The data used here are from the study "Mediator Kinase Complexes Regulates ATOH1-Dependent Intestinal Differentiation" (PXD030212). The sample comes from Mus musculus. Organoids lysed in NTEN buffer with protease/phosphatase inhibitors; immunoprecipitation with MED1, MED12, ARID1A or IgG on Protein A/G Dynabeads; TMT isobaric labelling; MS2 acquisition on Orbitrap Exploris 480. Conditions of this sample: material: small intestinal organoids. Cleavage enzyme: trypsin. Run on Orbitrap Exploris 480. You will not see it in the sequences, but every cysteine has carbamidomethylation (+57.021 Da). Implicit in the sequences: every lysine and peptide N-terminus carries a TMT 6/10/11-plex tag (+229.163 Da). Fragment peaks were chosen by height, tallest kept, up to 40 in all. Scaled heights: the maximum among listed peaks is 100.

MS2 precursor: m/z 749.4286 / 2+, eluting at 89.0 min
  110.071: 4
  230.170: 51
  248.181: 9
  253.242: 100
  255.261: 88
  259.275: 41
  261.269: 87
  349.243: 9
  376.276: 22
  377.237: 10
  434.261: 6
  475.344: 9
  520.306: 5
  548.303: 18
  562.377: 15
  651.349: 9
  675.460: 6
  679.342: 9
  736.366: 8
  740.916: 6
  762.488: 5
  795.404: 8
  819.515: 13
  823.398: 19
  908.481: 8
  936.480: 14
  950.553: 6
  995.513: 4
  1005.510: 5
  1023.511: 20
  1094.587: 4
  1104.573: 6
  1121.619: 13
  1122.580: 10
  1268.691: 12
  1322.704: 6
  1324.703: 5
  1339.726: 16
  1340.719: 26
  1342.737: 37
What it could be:
#1 FGNMGSLSVK, 99%
PTMs: only the fixed ones
Molecular formula: C61[13C]8H114N14[15N]2O18S
Calculated mass: 1496.8427 Da
Precursor mass error: -0.0 ppm
Intensity explained: 42%
Source protein: Laminin subunit alpha-1 (Lama1, P19137)
Taxon: Mus musculus
Measured neutral mass: 1496.843 Da
Order not shown by the fragments: none
Fragment ions:
- cleaved tag, 230.170
- a1, 349.243
- y1, 376.276
- b1, 377.237
- b2, 434.261
- y2, 475.344
- a3, 520.306
- b3, 548.303
- y3, 562.377
- a4, 651.349
- y4, 675.460
- b4, 679.342
- b5, 736.366
- precursor-NH3^2, 740.916
- y5, 762.488
- a6, 795.404
- y6, 819.515
- b6, 823.398
- a7, 908.481
- b7, 936.480
- y7, 950.553
- a8, 995.513
- b8-H2O, 1005.510
- b8, 1023.511
- a9, 1094.587
- b9-H2O, 1104.573
- y9, 1121.619
- b9, 1122.580